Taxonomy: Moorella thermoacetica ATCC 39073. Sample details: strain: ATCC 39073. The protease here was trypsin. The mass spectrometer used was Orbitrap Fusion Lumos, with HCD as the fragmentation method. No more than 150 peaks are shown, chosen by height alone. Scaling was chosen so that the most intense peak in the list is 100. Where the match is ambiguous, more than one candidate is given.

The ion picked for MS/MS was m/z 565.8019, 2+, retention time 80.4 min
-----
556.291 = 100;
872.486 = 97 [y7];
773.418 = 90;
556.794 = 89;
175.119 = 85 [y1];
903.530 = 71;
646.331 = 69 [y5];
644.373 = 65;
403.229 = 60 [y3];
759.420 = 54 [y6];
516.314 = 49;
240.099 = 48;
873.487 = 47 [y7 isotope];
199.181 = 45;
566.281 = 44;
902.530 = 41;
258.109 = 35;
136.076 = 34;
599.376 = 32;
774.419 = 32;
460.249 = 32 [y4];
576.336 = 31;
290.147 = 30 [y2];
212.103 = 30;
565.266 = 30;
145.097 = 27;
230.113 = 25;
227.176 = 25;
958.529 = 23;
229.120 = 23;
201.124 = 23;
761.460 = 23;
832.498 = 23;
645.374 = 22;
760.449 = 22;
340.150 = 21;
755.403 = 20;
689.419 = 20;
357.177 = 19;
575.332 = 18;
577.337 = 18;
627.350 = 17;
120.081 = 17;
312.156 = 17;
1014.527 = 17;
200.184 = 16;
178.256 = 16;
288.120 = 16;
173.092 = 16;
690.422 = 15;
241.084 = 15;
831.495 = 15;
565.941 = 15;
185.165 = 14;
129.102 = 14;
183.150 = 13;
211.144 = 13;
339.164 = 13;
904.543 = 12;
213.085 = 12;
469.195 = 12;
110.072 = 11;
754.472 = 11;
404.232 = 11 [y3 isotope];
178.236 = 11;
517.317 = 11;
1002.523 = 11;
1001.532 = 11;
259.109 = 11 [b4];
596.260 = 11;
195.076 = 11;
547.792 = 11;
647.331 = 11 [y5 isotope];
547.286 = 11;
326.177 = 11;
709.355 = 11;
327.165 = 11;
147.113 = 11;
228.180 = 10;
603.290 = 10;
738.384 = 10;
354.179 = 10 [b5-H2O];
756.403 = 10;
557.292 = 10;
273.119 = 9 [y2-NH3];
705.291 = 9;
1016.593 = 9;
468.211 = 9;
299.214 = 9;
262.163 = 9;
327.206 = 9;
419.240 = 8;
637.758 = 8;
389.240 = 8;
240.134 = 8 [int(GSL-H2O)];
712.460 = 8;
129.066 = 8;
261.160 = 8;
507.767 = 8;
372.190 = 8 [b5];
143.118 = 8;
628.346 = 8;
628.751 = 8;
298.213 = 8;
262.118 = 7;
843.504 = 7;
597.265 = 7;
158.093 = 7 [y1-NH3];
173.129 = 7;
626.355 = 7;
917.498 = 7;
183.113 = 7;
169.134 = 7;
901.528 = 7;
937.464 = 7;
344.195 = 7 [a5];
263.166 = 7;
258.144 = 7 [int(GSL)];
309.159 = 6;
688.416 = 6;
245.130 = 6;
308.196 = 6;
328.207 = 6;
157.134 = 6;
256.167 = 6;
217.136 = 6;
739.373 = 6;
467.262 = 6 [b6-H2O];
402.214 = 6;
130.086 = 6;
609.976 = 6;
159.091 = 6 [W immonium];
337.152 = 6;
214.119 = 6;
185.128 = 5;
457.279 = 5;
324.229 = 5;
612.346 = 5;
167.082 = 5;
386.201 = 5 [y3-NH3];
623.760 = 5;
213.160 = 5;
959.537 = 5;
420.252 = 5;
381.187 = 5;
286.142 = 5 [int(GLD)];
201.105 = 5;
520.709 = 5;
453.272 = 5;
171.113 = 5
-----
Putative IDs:
  GGGSLLWGLDR | 0.99
Elemental formula: C50H79N15O15 | Monoisotopic mass: 1129.5880 Da | Intensity explained: 22% | Backbone bonds with an ion: 7 of 10 | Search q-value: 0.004 | Specificity: one end was not made by the enzyme | Order not shown by the fragments: G1-S4